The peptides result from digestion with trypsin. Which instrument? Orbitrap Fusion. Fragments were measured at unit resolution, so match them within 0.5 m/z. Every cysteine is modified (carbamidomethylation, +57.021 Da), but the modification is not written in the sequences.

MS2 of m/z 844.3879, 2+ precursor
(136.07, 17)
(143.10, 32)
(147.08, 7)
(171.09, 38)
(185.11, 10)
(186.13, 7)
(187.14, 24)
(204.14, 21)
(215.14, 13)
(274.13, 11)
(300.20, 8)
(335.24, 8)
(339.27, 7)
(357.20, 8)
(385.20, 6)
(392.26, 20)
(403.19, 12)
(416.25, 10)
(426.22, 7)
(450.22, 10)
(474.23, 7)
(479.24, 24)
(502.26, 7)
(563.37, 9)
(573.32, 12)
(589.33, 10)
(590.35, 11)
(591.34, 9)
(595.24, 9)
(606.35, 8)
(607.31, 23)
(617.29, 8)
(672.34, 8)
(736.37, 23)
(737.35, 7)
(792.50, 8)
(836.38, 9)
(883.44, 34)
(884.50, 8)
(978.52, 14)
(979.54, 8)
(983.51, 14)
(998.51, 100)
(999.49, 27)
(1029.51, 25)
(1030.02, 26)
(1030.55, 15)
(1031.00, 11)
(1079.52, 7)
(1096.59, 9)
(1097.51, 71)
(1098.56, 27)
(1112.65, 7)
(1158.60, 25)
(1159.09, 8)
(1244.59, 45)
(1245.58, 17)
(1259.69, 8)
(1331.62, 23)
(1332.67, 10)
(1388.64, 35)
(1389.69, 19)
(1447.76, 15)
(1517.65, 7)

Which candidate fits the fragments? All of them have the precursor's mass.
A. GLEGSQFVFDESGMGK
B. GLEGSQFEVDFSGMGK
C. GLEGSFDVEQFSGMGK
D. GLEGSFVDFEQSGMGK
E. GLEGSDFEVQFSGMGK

D
Matching the b and y ions to the spectrum gives 12 for A, 12 for B, 15 for C, 18 for D and 12 for E.

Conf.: 99%
Interpreted peaks:
147.08,y1 +K
204.14,y2 +G
335.24,y3 +M
392.26,y4 +G
479.24,y5 +S
607.31,y6 +Q
736.37,y7 +E
883.44,y8 +F
998.51,y9 +D
1097.51,y10 +V
1244.59,y11 +F
1331.62,y12 +S
1388.64,y13 +G
1517.65,y14 +E
171.09,b2 +GL
300.20,b3 +E
357.20,b4 +G
591.34,b6 +SF
187.14,y2-NH3
589.33,y6-H2O
590.35,y6-NH3
1079.52,y10-H2O
339.27,b4-H2O
426.22,b5-H2O
573.32,b6-H2O
672.34,b7-H2O
143.10,a2
416.25,a5
563.37,a6
737.35,y7 iso1
884.50,y8 iso1
999.49,y9 iso1
1098.56,y10 iso1
1245.58,y11 iso1
1332.67,y12 iso1
1389.69,y13 iso1